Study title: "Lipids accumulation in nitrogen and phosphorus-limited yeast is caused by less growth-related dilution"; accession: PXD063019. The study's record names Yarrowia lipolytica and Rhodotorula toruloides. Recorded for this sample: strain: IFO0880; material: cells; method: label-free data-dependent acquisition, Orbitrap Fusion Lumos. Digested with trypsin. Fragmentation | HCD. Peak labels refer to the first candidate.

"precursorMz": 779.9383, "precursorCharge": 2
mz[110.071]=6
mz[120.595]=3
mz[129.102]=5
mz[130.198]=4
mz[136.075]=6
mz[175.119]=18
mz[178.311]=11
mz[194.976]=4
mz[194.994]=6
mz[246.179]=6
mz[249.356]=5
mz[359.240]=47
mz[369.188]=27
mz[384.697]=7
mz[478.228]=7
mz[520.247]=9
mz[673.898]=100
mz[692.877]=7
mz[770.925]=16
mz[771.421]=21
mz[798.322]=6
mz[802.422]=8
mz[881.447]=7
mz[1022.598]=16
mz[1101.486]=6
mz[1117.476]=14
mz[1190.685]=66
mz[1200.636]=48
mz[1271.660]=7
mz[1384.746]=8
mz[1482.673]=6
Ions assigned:
175.119 → y1+
359.240 → y3+
369.188 → b3+
520.247 → b5-NH3+
673.898 → y13++
692.877 → b14++
770.925 → precursor-H2O++
771.421 → precursor-NH3++
802.422 → b8+
1022.598 → y10+
1190.685 → y12+
1200.636 → b12+
1271.660 → b13+
1384.746 → b14+
Assignment: PDRPAPPAALVDALR
Confidence: 0.99
Close rivals: none
Mods: none
Molecular formula: C69H115N21O20
Theoretical neutral mass: 1557.8627 Da
Intensity explained: 78%
Bond coverage: 7 of 14
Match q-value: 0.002
Termini: one end was not made by the enzyme
Order not shown by the fragments: P1-D2, P4-A5, P6-A8, A9-D12